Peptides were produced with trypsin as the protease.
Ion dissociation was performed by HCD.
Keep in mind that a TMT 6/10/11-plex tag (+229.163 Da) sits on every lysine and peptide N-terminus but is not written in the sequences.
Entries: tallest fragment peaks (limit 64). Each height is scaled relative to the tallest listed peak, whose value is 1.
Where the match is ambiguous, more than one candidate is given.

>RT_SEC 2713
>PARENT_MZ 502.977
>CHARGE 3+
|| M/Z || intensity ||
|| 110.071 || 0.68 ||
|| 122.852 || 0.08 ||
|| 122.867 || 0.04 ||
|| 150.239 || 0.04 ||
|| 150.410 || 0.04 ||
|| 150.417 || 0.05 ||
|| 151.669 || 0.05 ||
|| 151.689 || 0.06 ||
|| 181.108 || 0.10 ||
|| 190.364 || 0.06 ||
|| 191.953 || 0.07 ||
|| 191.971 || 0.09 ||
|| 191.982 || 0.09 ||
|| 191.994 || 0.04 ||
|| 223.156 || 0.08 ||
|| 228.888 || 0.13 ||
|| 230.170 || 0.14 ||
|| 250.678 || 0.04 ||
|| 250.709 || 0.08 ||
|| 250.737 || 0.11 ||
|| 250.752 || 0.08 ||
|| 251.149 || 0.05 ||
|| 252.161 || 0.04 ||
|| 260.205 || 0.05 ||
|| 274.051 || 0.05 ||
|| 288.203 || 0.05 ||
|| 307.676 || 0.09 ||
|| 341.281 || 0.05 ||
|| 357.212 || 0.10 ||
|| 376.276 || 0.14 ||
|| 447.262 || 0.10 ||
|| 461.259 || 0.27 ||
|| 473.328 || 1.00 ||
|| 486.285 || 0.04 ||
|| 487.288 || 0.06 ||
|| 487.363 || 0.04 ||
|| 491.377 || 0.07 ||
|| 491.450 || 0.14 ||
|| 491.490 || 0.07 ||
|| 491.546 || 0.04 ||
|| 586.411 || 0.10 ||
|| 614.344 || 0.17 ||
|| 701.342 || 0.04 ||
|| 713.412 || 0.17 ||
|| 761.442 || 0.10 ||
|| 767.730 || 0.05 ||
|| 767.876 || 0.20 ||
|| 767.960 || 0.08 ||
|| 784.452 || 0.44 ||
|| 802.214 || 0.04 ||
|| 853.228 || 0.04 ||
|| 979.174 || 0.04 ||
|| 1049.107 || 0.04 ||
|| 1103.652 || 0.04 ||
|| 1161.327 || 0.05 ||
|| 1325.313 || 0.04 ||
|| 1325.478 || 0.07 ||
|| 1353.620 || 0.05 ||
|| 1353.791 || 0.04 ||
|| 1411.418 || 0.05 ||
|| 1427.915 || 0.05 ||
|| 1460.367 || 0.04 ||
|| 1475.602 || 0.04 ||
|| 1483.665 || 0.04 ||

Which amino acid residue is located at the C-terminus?
Lysine, i.e. K.

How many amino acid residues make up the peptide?
Residue count: 9.

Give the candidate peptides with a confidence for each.
QQQVAHLPK
Reliability: 0.99

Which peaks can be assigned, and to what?
110.071 (immonium H); 223.156 (int. HL-CO); 230.170 (cleaved tag); 251.149 (int. HL); 376.276 (y1); 461.259 (b6++); 473.328 (y2); 486.285 (b2); 586.411 (y3); 614.344 (b3); 713.412 (b4); 784.452 (b5)

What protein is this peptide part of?
Bifunctional metallophosphatase/5'-nucleotidase (E6L36_10945, A0AB74IE76), residues 276 to 284.

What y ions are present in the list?
y1, y2 and y3.

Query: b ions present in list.
b2, b3, b4, b5 and b6.

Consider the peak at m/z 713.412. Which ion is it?
m/z 713.412, ion b4, the first 4 residues (QQQV), charge 1+.